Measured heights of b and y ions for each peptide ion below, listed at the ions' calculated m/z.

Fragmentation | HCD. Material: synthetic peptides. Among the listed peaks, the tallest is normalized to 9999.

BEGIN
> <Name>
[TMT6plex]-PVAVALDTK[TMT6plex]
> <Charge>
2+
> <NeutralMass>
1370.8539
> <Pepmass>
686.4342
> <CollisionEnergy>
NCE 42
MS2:
327.223 500 (b1)
376.276 3100 (y1)
426.291 6601 (b2)
438.274 200 (y6^2)
477.323 9999 (y2)
497.328 8500 (b3)
592.350 1899 (y3)
596.397 4299 (b4)
667.434 3200 (b5)
705.434 1500 (y4)
776.472 2400 (y5)
780.518 800 (b6)
875.540 1100 (y6)
895.545 1800 (b7)
946.577 1100 (y7)
996.593 100 (b8)
1045.646 200 (y8)
END

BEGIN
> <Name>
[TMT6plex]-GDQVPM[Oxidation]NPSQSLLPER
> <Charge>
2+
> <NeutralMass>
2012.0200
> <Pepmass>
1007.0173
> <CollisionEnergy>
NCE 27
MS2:
175.119 1500 (y1)
401.214 4499 (y3)
402.219 6498 (b2)
514.298 1000 (y4)
530.277 3000 (b3)
629.346 9999 (b4)
987.477 500 (b7)
1026.558 1000 (y9)
1384.689 1999 (y12)
END

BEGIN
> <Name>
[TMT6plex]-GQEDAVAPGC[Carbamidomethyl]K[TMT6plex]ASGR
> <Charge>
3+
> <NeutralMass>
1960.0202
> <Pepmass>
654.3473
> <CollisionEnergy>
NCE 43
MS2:
175.119 3100 (y1)
232.140 700 (y2)
287.192 1100 (b1)
319.172 500 (y3)
390.210 700 (y4)
415.250 1400 (b2)
531.290 1600 (y8^2)
544.293 1500 (b3)
566.808 700 (y9^2)
616.343 200 (y10^2)
651.861 600 (y11^2)
659.320 9999 (b4)
730.357 5698 (b5)
829.425 2300 (b6)
900.462 1300 (b7)
964.520 700 (y7)
1054.537 200 (b9)
1061.572 3200 (y8)
1132.609 1300 (y9)
1231.678 400 (y10)
END

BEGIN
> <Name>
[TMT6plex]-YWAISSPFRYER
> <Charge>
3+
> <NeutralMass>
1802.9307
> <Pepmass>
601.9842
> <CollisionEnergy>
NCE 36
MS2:
175.119 7499 (y1)
393.234 2500 (b1)
434.227 1000 (y6^2)
467.225 1000 (y3)
577.801 500 (y9^2)
579.313 3501 (b2)
613.320 1000 (y10^2)
650.350 9999 (b3)
669.364 500 (b9^2)
706.359 3000 (y11^2)
763.434 2500 (b4)
815.417 2500 (b11^2)
867.447 500 (y6)
1041.511 500 (y8)
END

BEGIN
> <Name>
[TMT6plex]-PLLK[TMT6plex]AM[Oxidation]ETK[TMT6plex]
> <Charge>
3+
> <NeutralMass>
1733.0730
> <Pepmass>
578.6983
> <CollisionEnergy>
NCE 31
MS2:
376.276 9701 (y1)
440.307 4399 (b2)
455.828 9999 (b4^2)
477.323 8398 (y2)
491.347 6498 (b5^2)
553.391 3300 (b3)
564.864 3701 (b6^2)
591.352 5097 (y6^2)
606.366 4899 (y3)
629.386 4499 (b7^2)
647.894 4499 (y7^2)
679.910 1800 (b8^2)
704.436 3300 (y8^2)
824.439 2300 (y5)
END

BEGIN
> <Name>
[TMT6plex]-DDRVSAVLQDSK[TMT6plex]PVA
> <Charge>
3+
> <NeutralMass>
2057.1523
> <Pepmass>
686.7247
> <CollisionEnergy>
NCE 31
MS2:
286.176 2856 (y3)
308.666 714 (b3^2)
345.197 1428 (b1)
401.716 357 (b5^2)
437.235 1071 (b6^2)
460.224 714 (b2)
486.769 1786 (b7^2)
543.311 2856 (b8^2)
543.821 1428 (y8^2)
593.356 1428 (y9^2)
607.341 2856 (b9^2)
628.874 714 (y10^2)
664.854 9999 (b10^2)
672.390 1786 (y11^2)
708.370 1071 (b11^2)
730.466 3215 (y5)
799.975 714 (y13^2)
845.493 1428 (y6)
857.488 1071 (y14^2)
886.999 2500 (b12^2)
973.552 714 (y7)
1086.636 714 (y8)
END

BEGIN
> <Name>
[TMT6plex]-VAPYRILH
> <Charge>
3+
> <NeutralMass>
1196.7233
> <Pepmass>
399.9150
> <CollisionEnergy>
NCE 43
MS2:
156.077 9501 (y1)
269.161 800 (y2)
329.239 7201 (b1)
382.245 100 (y3)
399.735 200 (y6^2)
400.276 9999 (b2)
408.750 3000 (b5^2)
497.328 500 (b3)
538.346 200 (y4)
660.392 1700 (b4)
701.409 500 (y5)
798.462 400 (y6)
869.499 300 (y7)
END

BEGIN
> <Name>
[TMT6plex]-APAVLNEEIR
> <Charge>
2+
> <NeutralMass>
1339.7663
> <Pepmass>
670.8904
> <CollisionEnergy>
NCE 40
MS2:
175.119 6801 (y1)
288.203 8900 (y2)
301.207 9999 (b1)
398.260 700 (b2)
417.246 2199 (y3)
469.297 3200 (b3)
520.790 100 (y9^2)
546.288 600 (y4)
568.366 6401 (b4)
660.331 1100 (y5)
681.450 2900 (b5)
773.415 1400 (y6)
795.493 1400 (b6)
872.484 1000 (y7)
924.535 900 (b7)
943.521 900 (y8)
1040.573 6899 (y9)
1053.578 1000 (b8)
END

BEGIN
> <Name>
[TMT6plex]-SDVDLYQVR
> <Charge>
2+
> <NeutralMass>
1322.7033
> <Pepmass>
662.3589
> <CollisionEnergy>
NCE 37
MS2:
175.119 4899 (y1)
274.187 700 (y2)
317.202 800 (b1)
402.246 500 (y3)
432.229 3899 (b2)
531.298 900 (b3)
565.309 700 (y4)
646.325 9999 (b4)
678.393 6899 (y5)
759.409 5800 (b5)
793.420 700 (y6)
892.489 2600 (y7)
922.472 2400 (b6)
1007.516 700 (y8)
1050.531 1400 (b7)
END

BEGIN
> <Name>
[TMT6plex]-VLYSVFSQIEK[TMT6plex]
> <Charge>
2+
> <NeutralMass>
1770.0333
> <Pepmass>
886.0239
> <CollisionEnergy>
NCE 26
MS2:
329.239 9999 (b1)
376.276 6699 (y1)
442.323 8798 (b2)
505.318 5400 (y2)
605.386 7597 (b3)
618.402 3300 (y3)
692.418 3999 (b4)
721.908 400 (y10^2)
746.461 2500 (y4)
791.486 6201 (b5)
833.493 6298 (y5)
938.555 4299 (b6)
980.561 8700 (y6)
1025.587 2199 (b7)
1079.630 2900 (y7)
1153.646 2300 (b8)
1166.662 7499 (y8)
1266.729 2900 (b9)
1329.725 6899 (y9)
1395.772 3401 (b10)
1442.809 7201 (y10)
END

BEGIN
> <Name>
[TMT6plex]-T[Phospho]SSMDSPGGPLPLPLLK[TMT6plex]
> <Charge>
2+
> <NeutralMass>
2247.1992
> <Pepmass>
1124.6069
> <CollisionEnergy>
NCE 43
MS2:
376.276 7597 (y1)
411.184 1200 (b1)
489.360 4399 (y2)
585.248 200 (b3)
602.444 800 (y3)
699.497 9999 (y4)
716.289 200 (b4)
812.581 500 (y5)
831.316 800 (b5)
909.633 2300 (y6)
918.348 300 (b6)
1129.443 400 (b9)
1176.792 200 (y9)
END

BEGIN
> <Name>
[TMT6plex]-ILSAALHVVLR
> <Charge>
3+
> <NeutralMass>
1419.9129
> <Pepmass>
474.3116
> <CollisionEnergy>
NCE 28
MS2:
175.119 1200 (y1)
288.203 500 (y2)
312.203 9999 (y5^2)
343.254 400 (b1)
368.745 1600 (y6^2)
387.271 4499 (y3)
404.264 600 (y7^2)
456.338 400 (b2)
468.297 7402 (b7^2)
486.340 9701 (y4)
517.832 2199 (b8^2)
539.840 200 (y10^2)
543.370 900 (b3)
567.366 700 (b9^2)
614.407 3601 (b4)
623.399 6899 (y5)
623.908 400 (b10^2)
685.445 8398 (b5)
736.483 800 (y6)
798.529 7900 (b6)
807.520 500 (y7)
END

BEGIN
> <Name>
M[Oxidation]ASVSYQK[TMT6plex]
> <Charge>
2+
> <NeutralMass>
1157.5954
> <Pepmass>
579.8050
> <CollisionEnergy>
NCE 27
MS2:
219.080 6401 (b2)
306.112 1500 (b3)
376.276 2400 (y1)
377.718 300 (y4^2)
405.180 800 (b4)
470.769 300 (y6^2)
492.212 600 (b5)
504.334 4299 (y2)
667.398 3601 (y3)
754.430 9999 (y4)
783.334 400 (b7)
853.498 3200 (y5)
940.530 2600 (y6)
END